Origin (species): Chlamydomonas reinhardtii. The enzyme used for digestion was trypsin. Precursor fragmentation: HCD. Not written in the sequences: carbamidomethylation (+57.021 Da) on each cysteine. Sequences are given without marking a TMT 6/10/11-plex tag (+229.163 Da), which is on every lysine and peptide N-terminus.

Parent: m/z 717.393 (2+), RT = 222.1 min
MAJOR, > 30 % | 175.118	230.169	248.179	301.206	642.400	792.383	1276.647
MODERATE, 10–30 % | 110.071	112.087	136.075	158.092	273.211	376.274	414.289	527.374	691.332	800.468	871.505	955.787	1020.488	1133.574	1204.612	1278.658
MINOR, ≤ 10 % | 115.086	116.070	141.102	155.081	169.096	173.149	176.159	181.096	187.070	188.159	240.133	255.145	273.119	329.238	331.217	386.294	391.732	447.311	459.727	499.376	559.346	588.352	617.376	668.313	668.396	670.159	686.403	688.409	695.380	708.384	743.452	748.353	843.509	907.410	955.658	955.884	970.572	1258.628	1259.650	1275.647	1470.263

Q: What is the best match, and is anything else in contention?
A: ALLDTGAVSSDR - firm

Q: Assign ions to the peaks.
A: intact tag at 230.169, y1 at 175.118, y8 at 792.383, b1 at 301.206, b4 at 642.400, b2 at 414.289, b7 at 871.505, b6 at 800.468, y10 at 1020.488, a1 at 273.211, y11 at 1133.574, y1-NH3 at 158.092, imm(R-NH3) at 112.087, y7 at 691.332, b3 at 527.374, y9 at 907.410, parent-H2O^2+ at 708.384, b5 at 743.452, a7 at 843.509, b8 at 970.572, y2-NH3 at 273.119, a2 at 386.294, a3 at 499.376